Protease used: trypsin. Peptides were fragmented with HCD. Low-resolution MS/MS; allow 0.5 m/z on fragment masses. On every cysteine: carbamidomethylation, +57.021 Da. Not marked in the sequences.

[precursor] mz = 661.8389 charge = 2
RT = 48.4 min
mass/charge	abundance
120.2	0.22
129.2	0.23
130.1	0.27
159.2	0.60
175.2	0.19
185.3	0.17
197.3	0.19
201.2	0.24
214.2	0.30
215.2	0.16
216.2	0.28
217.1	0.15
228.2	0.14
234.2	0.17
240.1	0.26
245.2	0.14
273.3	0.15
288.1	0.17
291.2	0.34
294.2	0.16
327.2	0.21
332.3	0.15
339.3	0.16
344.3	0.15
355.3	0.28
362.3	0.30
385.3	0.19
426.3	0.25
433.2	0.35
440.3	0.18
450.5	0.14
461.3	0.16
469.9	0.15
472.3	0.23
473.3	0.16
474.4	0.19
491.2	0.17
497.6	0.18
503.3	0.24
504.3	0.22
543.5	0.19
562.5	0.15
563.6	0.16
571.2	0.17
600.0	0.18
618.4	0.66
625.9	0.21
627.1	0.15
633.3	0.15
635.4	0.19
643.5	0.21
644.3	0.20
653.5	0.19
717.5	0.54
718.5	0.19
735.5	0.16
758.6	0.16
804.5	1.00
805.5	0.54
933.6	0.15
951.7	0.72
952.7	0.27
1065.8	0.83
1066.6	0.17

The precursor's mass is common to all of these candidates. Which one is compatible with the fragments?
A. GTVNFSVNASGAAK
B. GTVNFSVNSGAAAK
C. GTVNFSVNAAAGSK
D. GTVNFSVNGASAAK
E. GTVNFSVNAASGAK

The answer is C, GTVNFSVNAAAGSK.

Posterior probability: 0.99
Peak identities: 120.2: Imm-F | 129.2: y1-H2O | 130.1: y1-NH3 | 159.2: b2 | 216.2: y2-H2O | 234.2: y2 | 273.3: y3-H2O | 291.2: y3 | 344.3: a4 or y4-H2O | 355.3: b4-NH3 | 362.3: y4 | 433.2: y5 | 618.4: y7 | 717.5: y8 | 718.5: y8 isotope | 804.5: y9 | 805.5: y9 isotope | 933.6: y10-H2O or a10 | 951.7: y10 | 952.7: y10 isotope | 1065.8: y11 | 1066.6: y11 isotope